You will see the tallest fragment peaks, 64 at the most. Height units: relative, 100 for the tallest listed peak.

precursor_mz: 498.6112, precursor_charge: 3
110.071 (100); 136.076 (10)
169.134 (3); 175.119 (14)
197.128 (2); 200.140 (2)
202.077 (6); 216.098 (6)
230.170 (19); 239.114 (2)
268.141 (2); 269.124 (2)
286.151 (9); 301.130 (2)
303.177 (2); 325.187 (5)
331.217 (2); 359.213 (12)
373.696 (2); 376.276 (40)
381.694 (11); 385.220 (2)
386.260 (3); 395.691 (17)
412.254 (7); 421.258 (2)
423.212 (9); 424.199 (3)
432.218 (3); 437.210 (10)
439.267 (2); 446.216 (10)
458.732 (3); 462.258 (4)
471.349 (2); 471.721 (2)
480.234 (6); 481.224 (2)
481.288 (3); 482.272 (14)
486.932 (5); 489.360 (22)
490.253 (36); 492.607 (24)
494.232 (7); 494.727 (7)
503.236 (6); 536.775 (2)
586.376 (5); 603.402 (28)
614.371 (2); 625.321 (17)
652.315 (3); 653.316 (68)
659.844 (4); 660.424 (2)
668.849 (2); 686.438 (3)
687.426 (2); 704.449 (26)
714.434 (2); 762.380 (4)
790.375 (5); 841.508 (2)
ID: [TMT6plex]-EMYHTNIK[TMT6plex]
Confidence in the match: 99%
Formula: C61[13C]8H110N14[15N]2O18S | Theoretical neutral mass: 1492.8114 Da | Matched intensity: 79% | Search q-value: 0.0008 | From protein: NAD-dependent epimerase/dehydratase family protein (EU348_03700, A0A411DIW4)
Annotation: 376.276 [y1]; 489.360 [y2]; 603.402 [y3]; 704.449 [y4]; 841.508 [y5]; 421.258 [y5++]; 359.213 [b1]; 490.253 [b2]; 653.316 [b3]; 790.375 [b4]; 395.691 [b4++]; 446.216 [b5++]; 503.236 [b6++]; 471.349 [y2-H2O]; 586.376 [y3-NH3]; 686.438 [y4-H2O]; 687.426 [y4-NH3]; 412.254 [y5-H2O++]; 437.210 [b5-H2O++]; 494.232 [b6-H2O++]; 494.727 [b6-NH3++]; 331.217 [a1]; 462.258 [a2]; 625.321 [a3]; 762.380 [a4]; 492.607 [precursor-H2O+++]; 216.098 [TN internal]; 239.114 [HT internal]; 301.130 [YH internal]; 110.071 [immonium H]; 136.076 [immonium Y]; 230.170 [cleaved tag]

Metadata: The sample material stems from Chryseobacterium sp. P567. The sample: strain: WX1; material: cells; time: 24 h; medium: doxycycline degradation medium. Digestion was done with trypsin. Acquisition details: instrument Orbitrap Exploris 480, fragmentation HCD.